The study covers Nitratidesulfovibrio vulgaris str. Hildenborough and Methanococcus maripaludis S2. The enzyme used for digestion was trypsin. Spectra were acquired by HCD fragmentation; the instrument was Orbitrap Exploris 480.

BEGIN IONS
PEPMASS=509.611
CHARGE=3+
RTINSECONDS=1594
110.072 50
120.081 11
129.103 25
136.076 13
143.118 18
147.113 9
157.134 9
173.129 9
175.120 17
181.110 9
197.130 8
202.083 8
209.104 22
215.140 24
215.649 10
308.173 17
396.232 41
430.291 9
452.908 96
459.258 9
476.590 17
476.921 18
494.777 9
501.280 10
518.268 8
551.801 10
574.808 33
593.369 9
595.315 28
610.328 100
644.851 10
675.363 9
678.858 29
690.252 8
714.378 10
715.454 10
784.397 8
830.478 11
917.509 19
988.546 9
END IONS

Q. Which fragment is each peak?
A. {"110.072": "H immonium", "120.081": "F immonium", "143.118": "a2+", "175.120": "y1+", "181.110": "int. AH-CO", "209.104": "int. AH", "215.649": "y3++", "308.173": "b3+", "396.232": "y6++", "430.291": "y3+", "452.908": "y11+++", "476.590": "y12+++", "476.921": "y12+++ isotope", "518.268": "y8++", "574.808": "y9++", "610.328": "y10++", "675.363": "y5-NH3+", "678.858": "y11++", "714.378": "y12++"}

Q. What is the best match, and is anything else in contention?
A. VAHALEDVFDRVR
Chance of being right: 0.99